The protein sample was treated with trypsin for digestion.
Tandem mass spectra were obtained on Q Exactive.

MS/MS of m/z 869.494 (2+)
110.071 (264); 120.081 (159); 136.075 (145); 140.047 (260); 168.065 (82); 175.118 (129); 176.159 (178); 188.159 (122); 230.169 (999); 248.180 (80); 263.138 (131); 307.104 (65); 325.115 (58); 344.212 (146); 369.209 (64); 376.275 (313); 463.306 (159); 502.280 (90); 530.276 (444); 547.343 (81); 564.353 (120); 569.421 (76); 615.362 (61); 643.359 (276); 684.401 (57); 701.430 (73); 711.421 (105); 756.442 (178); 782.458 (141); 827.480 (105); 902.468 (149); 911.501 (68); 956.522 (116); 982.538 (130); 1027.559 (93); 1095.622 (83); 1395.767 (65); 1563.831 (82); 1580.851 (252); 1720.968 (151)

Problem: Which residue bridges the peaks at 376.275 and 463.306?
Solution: Delta = 87.031; match: serine (S) (residue mass 87.032).

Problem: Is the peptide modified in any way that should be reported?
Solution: Yes, modified as follows: a TMT 6/10/11-plex tag on the N-terminus and a TMT 6/10/11-plex tag on K12.

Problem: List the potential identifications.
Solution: [+229.1629]-NGEIIAEAFTSK[+229.1629]
Match probability: 0.99

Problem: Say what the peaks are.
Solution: 120.08: Imm-F, 230.17: cleaved tag, 344.21: b1, 376.28: y1, 463.31: y2, 502.28: a3, 530.28: b3, 564.35: y3, 615.36: a4, 643.36: b4, 711.42: y4, 756.44: b5, 782.46: y5, 827.48: b6, 911.50: y6, 956.52: b7, 982.54: y7, 1027.56: b8, 1095.62: y8

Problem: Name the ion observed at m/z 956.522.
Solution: The peak at m/z 956.522 is assigned to b7, which represents the first 7 residues (NGEIIAE), charge 1+.